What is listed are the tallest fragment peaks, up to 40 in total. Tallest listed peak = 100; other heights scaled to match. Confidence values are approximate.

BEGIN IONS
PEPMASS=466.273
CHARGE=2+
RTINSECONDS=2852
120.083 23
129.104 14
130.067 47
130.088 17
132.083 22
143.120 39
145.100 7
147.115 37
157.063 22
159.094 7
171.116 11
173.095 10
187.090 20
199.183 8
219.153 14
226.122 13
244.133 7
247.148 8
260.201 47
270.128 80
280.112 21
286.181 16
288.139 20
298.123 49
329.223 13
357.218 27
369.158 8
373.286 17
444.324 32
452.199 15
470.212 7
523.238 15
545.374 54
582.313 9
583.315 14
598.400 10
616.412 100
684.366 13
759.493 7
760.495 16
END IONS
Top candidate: EWATAIIK
Reliability: secure
Alternatives: n/a
PTMs: none
Formula: C44H70N10O12
Calculated monoisotopic mass: 930.5175 Da
Bond coverage: 6 of 7
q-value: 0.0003
Source protein: asparagine synthase (glutamine-hydrolyzing) (asnB, A0A1D2LRT6)
Location: 561-568
Taxon: Brochothrix thermosphacta
Order taken from the database: E1-W2
Peak identities:
- y1-H2O+, 129.104
- y1-NH3+, 130.088
- internal AT-CO, 145.100
- y1+, 147.115
- Imm-W, 159.094
- internal AT, 173.095
- internal ATA-H2O, 226.122
- internal ATA, 244.133
- y2+, 260.201
- internal TAI, 286.181
- a2+, 288.139
- b2-H2O+, 298.123
- internal ATAI, 357.218
- b3-H2O+, 369.158
- y3+, 373.286
- y4+, 444.324
- b4-H2O+, 470.212
- y5+, 545.374
- y6-H2O+, 598.400
- y6+, 616.412

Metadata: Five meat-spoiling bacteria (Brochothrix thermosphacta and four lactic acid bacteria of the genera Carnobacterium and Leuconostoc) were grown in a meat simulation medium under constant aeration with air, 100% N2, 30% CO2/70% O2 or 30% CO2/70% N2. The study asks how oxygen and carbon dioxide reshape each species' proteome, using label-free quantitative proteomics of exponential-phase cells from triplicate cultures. The sample: material: bacterial cells; medium: meat simulation medium; time: exponential growth phase. Proteins were proteolysed with trypsin. MS instrument: Q Exactive HF-X | fragmentation: HCD.